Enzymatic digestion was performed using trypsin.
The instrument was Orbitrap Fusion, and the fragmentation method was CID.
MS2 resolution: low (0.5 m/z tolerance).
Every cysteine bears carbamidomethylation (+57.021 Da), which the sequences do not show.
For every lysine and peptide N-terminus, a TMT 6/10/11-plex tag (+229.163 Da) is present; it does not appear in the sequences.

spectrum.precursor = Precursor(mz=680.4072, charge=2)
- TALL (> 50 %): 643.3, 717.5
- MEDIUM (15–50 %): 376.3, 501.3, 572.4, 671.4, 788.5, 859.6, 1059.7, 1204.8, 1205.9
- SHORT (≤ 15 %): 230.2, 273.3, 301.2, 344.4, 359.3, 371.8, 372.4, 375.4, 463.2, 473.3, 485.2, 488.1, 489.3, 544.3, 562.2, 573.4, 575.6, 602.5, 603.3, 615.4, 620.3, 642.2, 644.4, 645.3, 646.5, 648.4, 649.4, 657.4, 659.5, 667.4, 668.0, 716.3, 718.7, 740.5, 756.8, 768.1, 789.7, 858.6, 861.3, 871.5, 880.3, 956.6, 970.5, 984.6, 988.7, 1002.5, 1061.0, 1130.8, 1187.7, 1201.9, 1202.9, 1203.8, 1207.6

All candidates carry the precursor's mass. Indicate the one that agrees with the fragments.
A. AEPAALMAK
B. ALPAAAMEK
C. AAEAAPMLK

C; AAEAAPMLK. Series b and y, matched ions: 4 for A, 4 for B and 17 for C.

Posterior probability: 0.99
Marked peaks: a1 (273.3); b1 (301.2); a2 (344.4); b2 (372.4); y1 (376.3); a3 (473.3); y2 (489.3); b3 (501.3); a4 (544.3); b4 (572.4); b4 isotope (573.4); y3-18 (602.5); a5 (615.4); y3 (620.3); b5 (643.3); b5 isotope (644.4); precursor-18^2+ (671.4); y4 (717.5); b6 (740.5); y5 (788.5); y6 (859.6); b7 (871.5); a8 (956.6); y7-18 (970.5); b8 (984.6); y7 (988.7); y8 (1059.7)